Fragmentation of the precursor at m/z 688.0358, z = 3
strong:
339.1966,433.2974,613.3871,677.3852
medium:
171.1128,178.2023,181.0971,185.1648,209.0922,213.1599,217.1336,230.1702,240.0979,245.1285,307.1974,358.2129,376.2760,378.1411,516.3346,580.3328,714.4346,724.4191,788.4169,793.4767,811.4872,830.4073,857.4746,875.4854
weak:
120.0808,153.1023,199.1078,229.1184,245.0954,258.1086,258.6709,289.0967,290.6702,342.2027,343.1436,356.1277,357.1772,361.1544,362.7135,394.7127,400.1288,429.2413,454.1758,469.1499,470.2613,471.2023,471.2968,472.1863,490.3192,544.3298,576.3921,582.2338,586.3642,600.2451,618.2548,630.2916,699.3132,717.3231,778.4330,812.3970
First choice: LVEQC[+57.0215]SLPFLPTPM[+15.9949]GK[+229.1629] (prob. 0.99)
Modified residues: carbamidomethylation on C5, oxidation on M14 and a TMT 6/10/11-plex tag on K16 | Elemental formula: C90[13C]4H153N20[15N]O26S2 | Theoretical neutral mass: 2061.0842 Da | Matched intensity: 83% | Backbone bonds with an ion: 12 of 15 | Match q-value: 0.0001
Explained peaks: 120.0808 (imm. F), 171.1128 (PT-CO internal), 181.0971 (PT-H2O internal), 185.1648 (a2), 199.1078 (PT internal), 213.1599 (b2), 217.1336 (PF-CO internal), 229.1184 (VE internal), 230.1702 (cleaved tag), 240.0979 (EQ-H2O internal), 245.0954 (PM[+15.9949] internal), 245.1285 (PF internal), 258.1086 (EQ internal), 258.6709 (y3-CH4SO++), 289.0967 (QC[+57.0215] internal), 290.6702 (y3++), 307.1974 (y4-CH4SO++), 339.1966 (y4++), 342.2027 (b3), 343.1436 (C[+57.0215]SL-H2O internal), 357.1772 (VEQ internal), 358.2129 (LPF internal), 361.1544 (C[+57.0215]SL internal), 376.2760 (y1), 429.2413 (y6-H2O++), 433.2974 (y2), 470.2613 (b4), 471.2968 (LPFL internal), 516.3346 (y3-CH4SO), 580.3328 (y3), 613.3871 (y4-CH4SO), 630.2916 (b5), 677.3852 (y4), 699.3132 (b6-H2O), 714.4346 (y5-CH4SO), 717.3231 (b6), 778.4330 (y5), 788.4169 (y12-NH3++), 811.4872 (y6-CH4SO), 812.3970 (b7-H2O), 830.4073 (b7), 857.4746 (y6-H2O), 875.4854 (y6)

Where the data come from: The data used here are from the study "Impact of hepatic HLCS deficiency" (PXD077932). This one is from Mus musculus. Experimental condition: run type: fraction series; material: liver; genotype: Hlcs floxed; time: 24 h fasted; tmt mix: eGFP-injected control and iCre-injected Hlcs liver knockout; fraction: 6. The proteins were cleaved with trypsin. Fragmentation was carried out by HCD, with Orbitrap Fusion Lumos as the instrument.